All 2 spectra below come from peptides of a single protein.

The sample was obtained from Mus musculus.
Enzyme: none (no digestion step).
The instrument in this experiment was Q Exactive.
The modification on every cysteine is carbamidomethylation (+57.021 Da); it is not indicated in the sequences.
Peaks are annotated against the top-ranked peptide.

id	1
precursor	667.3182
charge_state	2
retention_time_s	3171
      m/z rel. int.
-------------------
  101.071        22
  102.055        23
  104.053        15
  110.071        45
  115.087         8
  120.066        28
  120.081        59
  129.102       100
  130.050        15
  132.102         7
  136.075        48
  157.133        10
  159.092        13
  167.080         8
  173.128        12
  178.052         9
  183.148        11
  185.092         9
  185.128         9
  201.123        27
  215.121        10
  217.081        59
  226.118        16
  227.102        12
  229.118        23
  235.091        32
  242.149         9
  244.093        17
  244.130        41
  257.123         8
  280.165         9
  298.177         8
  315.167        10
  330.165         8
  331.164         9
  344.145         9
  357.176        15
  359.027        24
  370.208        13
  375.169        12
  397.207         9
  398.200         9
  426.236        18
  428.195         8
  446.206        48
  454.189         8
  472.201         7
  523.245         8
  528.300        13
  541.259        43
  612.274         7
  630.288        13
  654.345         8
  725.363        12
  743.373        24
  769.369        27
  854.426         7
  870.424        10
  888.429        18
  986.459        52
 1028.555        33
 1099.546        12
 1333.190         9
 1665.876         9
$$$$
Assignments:
  120.066 y1 +T
  235.091 y2 +D
  888.429 y8
  244.130 b2 +KD
  315.167 b3 +A
  446.206 b4 +M
  630.288 b6 +PS
  743.373 b7 +L
  986.459 b9 +QD
  1099.546 b10 +L
  102.055 y1-H2O
  217.081 y2-H2O
  330.165 y3-H2O
  870.424 y8-H2O
  226.118 b2-H2O
  227.102 b2-NH3
  428.195 b4-H2O
  612.274 b6-H2O
  725.363 b7-H2O
  280.165 int(PSL-H2O)
  298.177 int(PSL)
  344.145 int(DLD)
  357.176 int(LQD)
  426.236 int(PSLQ)
  472.201 int(QDLD)
  541.259 int(PSLQD)
  654.345 int(PSLQDL)
  101.071 imm(Q)
  104.053 imm(M)
Best match: KDAMPSLQDLDT 99%

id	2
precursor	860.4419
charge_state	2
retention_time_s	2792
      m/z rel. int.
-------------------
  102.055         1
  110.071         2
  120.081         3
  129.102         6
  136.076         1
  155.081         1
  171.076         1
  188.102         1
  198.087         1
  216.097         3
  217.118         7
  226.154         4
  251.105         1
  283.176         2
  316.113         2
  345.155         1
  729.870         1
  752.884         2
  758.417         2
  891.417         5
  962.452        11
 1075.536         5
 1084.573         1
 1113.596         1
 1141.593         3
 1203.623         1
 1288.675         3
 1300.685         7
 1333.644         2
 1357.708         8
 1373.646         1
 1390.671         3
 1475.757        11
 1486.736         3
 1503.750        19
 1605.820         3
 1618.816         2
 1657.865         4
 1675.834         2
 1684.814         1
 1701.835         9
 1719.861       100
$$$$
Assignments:
  217.118 y2 +PT
  891.417 y8
  962.452 y9 +A
  1075.536 y10 +I
  1203.623 y11 +K
  1300.685 y12 +P
  1357.708 y13 +G
  752.884 y14^2 +F
  1605.820 y15 +T
  216.097 b2 +NT
  758.417 b7
  1333.644 b12
  1390.671 b13 +G
  1503.750 b14 +I
  102.055 y1-H2O
  198.087 b2-H2O
  345.155 b3-H2O
  1373.646 b13-NH3
  1486.736 b14-NH3
  188.102 a2
  1475.757 a14
  1719.861 parent
  283.176 int(GPK)
  120.081 imm(F)
Best match: NTFGPKIAGMCRGIPT 90%

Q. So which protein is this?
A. Gastrokine-1 (Gkn1, Q9CR36).

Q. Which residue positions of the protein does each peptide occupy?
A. KDAMPSLQDLDT (88-99), NTFGPKIAGMCRGIPT (130-145).

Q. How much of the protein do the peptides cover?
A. 28 of 184 residues; coverage 15%.